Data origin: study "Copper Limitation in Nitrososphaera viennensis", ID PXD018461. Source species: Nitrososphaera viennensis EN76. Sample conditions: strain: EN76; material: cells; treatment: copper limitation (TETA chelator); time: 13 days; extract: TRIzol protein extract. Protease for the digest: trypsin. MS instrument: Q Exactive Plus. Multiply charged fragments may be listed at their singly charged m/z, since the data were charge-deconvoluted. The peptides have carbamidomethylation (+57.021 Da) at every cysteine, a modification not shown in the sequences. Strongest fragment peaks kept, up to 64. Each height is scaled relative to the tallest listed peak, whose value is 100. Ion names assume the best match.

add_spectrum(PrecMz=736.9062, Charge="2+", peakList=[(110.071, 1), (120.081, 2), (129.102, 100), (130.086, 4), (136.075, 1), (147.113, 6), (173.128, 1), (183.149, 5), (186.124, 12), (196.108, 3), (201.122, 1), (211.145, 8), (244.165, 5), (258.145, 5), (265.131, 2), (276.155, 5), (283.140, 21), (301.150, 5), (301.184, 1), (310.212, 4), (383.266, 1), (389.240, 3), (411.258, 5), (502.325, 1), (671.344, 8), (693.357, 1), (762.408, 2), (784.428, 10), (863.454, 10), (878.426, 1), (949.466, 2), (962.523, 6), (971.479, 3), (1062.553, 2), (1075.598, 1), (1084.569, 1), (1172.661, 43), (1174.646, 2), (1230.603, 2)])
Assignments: 147.113 is y1 | 276.155 is y2 | 389.240 is y3 | 502.325 is y4 | 762.408 is y6 | 863.454 is y7 | 962.523 is y8 | 1075.598 is y9 | 1172.661 is y10 | 301.150 is b3 | 971.479 is b9 | 1084.569 is b10 | 129.102 is y1-H2O | 130.086 is y1-NH3 | 258.145 is y2-H2O | 283.140 is b3-H2O | 310.212 is PLV internal | 411.258 is PLVT internal | 671.344 is PLVTME internal
Match: DGKPLVTMEIIEK (99%)
Mods: none; Calculated mass: 1471.7956 Da; Error: +1.5 ppm; Matched intensity: 79%; Bonds covered: 9 of 12; Protein: DNA-directed RNA polymerase subunit beta (rpoB, A0A060HG39); Position in protein: 546-558; Precursor neutral mass: 1471.798 Da; Stretches of unproven order: D1-K3, M8-E9